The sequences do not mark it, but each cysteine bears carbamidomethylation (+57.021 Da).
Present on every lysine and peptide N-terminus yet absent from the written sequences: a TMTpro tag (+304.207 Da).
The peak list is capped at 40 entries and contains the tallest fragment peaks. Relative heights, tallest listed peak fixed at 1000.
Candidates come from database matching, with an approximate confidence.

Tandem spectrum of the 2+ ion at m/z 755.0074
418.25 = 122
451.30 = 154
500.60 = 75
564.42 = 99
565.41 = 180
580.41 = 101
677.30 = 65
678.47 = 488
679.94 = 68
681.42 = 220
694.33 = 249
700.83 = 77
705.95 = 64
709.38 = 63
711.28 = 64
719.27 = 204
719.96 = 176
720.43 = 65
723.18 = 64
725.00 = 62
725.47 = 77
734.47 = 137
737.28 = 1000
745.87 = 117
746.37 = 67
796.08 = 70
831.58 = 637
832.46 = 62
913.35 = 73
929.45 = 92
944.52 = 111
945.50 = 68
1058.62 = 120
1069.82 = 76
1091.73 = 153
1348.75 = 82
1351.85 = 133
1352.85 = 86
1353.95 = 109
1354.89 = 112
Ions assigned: 418.25 b1 | 451.30 y1 | 564.42 y2 | 565.41 b2 | 678.47 b3 | 734.47 y4 | 745.87 p-H2O^2 | 831.58 y5 | 944.52 y6 | 1058.62 b7 | 1091.73 y7
Top candidate: LFLPGLLK (confidence 95%)
Theoretical neutral mass: 1507.9987 Da
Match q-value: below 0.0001
Observed mass: 1508.000 Da
Residues whose order the peaks leave open: G5-L6

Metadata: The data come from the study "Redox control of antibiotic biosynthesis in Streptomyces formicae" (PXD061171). The biological material was derived from Streptomyces formicae. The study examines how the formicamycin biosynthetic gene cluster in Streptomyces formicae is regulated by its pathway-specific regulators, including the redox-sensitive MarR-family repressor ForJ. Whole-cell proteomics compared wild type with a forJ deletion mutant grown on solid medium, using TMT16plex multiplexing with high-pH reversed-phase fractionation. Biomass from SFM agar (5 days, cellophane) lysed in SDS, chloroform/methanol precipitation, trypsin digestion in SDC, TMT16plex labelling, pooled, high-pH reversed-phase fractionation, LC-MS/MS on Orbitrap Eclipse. Sample details: material: whole-cell biomass; medium: SFM agar; time: 5 days growth. The proteins were cleaved with trypsin. MS/MS on Orbitrap Eclipse, fragmentation by CID. The fragment scans are low resolution (about ±0.5 m/z).